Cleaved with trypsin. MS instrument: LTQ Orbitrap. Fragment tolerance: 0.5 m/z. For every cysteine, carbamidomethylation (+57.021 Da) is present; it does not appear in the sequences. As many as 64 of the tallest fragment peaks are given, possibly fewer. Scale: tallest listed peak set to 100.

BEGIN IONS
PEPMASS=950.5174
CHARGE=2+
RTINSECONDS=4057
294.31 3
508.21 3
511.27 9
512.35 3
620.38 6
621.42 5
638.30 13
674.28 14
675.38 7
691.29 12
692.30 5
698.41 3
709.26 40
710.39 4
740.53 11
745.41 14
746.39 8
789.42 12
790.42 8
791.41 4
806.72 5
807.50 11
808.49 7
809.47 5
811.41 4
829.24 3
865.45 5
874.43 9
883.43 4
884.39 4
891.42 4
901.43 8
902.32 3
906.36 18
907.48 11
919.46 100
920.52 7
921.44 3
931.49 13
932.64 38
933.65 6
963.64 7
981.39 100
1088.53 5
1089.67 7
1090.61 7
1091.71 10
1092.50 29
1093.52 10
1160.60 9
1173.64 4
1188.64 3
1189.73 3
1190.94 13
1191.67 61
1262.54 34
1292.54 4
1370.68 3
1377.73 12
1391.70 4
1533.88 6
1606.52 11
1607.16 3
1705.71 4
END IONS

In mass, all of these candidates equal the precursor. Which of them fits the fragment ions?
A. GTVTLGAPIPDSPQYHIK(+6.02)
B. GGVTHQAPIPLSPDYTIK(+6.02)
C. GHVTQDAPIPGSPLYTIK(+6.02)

Candidate C, GHVTQDAPIPGSPLYTIK(+6.02). Counting the matched b and y ions gives 4 for A, 4 for B and 17 for C.

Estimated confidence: very high, 99%
What each peak is:
294.31  b3
620.38  b6-H2O
638.30  b6
691.29  b7-H2O
709.26  b7
710.39  b7 M+1
740.53  y6
789.42  b8-NH3
790.42  b8-NH3 M+1
874.43  b17^2+
884.39  y8
891.42  a9
901.43  b9-H2O
919.46  b9
920.52  b9 M+1
963.64  y9-H2O
981.39  y9
1160.60  b12
1173.64  y11-H2O
1191.67  y11
1262.54  y12
1370.68  b14
1377.73  y13
1533.88  b15